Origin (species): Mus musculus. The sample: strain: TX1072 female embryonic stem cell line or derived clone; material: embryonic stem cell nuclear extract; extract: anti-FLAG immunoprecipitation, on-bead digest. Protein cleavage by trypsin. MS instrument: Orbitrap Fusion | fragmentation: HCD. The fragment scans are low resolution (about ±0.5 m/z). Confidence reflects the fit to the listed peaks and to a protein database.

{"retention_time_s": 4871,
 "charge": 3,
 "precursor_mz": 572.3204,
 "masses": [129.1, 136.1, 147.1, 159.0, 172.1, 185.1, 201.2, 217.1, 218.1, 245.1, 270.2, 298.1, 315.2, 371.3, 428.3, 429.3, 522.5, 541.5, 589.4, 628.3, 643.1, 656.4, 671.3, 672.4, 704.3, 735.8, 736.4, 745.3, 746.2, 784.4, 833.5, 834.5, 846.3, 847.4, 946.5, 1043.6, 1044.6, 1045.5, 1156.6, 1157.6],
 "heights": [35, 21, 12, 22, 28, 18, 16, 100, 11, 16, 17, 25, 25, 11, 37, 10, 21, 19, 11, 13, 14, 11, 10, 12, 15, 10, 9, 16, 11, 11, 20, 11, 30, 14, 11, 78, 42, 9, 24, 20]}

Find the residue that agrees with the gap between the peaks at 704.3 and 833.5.
The residue matching the gap of 129.2 is glutamate (E), residue mass 129.0.

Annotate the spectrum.
* 147.1 = y1 +K
* 589.4 = y5
* 704.3 = y6 +D
* 833.5 = y7 +E
* 946.5 = y8 +L
* 1043.6 = y9 +P
* 522.5 = y9(2+)
* 1156.6 = y10 +L
* 643.1 = y11(2+) +K
* 735.8 = y12(2+) +W
* 245.1 = b2 +ML
* 672.4 = b5 +WKL
* 129.1 = y1-H2O
* 217.1 = a2
* 159.0 = W immonium
* 834.5 = y7 iso1
* 1044.6 = y9 iso1
* 1157.6 = y10 iso1

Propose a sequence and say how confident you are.
1) MLWKLPLEDTDIIK | 99%